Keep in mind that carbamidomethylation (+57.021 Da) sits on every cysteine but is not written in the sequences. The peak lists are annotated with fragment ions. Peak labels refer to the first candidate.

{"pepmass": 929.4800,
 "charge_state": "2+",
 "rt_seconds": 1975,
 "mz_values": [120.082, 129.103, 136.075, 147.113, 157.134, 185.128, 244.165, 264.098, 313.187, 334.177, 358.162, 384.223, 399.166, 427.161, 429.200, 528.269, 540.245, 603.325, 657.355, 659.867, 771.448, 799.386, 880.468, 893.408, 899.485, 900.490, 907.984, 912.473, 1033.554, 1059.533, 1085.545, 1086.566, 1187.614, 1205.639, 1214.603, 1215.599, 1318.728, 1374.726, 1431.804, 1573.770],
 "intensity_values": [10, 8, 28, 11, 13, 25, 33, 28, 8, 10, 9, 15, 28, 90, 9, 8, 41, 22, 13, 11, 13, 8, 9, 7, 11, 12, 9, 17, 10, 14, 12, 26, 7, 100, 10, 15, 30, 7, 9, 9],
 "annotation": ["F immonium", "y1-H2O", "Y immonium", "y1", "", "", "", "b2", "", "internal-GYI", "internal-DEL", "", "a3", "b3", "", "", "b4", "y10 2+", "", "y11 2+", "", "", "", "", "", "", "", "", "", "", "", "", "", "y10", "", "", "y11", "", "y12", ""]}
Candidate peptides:
* (carb)-YGYILPDITKDELFK, 90%
Precursor mass error: -5.7 ppm; Bonds covered: 5 of 14; Protein: Large ribosomal subunit protein uL15m (MRPL15, Q9P015); Protein positions: 240-254; Species: Homo sapiens; Order taken from the database: Y1-G2, P6-F14

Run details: Origin (species): Homo sapiens. Conditions of this sample: run type: fraction series; strain: HEK293; material: cells; fraction: 04. The protein sample was treated with trypsin for digestion. Acquired with HCD fragmentation.